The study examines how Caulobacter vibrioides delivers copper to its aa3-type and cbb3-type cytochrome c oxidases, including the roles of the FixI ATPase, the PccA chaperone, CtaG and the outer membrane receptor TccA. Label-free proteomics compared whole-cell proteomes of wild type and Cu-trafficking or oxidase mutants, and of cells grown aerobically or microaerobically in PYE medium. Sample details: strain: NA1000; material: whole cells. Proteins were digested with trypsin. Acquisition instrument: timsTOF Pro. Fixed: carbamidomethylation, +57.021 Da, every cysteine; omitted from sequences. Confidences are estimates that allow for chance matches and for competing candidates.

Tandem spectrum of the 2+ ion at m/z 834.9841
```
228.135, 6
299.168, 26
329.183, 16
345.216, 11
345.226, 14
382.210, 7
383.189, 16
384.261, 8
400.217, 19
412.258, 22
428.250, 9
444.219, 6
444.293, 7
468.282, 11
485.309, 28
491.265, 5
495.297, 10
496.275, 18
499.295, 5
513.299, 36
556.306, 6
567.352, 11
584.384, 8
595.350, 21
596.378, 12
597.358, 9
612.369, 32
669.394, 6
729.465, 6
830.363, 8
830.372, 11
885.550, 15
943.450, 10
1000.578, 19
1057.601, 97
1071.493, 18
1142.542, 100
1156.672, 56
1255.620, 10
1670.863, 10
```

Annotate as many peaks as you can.
228.14 → int NL
329.18 → int LTN
345.23 → y3
382.21 → b4-H2O
383.19 → b4-NH3
400.22 → b4
428.25 → int TNLV
444.29 → y4
485.31 → a5
495.30 → b5-H2O
496.28 → b5-NH3
513.30 → b5
595.35 → b6-NH3
612.37 → b6
669.39 → b7
729.47 → y7
885.55 → y9
1000.58 → y10
1057.60 → y11
1156.67 → y12

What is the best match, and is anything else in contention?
{"ALTNLVGN[+0.9840]GVATLVVAR": "almost certain"}

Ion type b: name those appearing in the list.
b4, b5, b6 and b7.